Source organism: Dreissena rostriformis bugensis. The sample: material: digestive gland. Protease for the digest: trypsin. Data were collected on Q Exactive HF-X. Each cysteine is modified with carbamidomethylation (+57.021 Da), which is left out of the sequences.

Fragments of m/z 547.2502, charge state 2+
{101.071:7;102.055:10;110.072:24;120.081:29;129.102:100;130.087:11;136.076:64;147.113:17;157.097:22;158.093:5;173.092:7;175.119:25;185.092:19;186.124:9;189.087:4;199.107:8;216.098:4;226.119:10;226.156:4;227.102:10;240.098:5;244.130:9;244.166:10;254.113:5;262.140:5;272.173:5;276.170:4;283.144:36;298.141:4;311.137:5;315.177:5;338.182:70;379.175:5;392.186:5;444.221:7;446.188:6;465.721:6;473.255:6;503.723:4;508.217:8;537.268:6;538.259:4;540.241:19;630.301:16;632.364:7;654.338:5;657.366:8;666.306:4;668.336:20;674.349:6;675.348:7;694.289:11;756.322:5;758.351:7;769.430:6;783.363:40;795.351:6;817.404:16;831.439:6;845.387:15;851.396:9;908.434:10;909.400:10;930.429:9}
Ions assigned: 175.119 is y1, 338.182 is y2, 540.241 is y4, 668.336 is y5, 783.363 is y6, 392.186 is y6++, 930.429 is y7, 465.721 is y7++, 311.137 is b2, 756.322 is b6, 158.093 is y1-NH3, 283.144 is a2, 446.188 is internal-DKDS, 120.081 is immonium F, 136.076 is immonium Y
Candidate peptides: {"YFDKDSYR": "confident, 98%"}
Formula: C50H68N12O16
Calculated mass: 1092.4876 Da
Error: -1.6 ppm
Backbone bonds with an ion: 6 of 7
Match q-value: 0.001
From protein: Phytanoyl-CoA dioxygenase family protein (DPMN_008067, A0A9D4MYI4)
Position in protein: 173-180
Peptide ends: one end was not made by the enzyme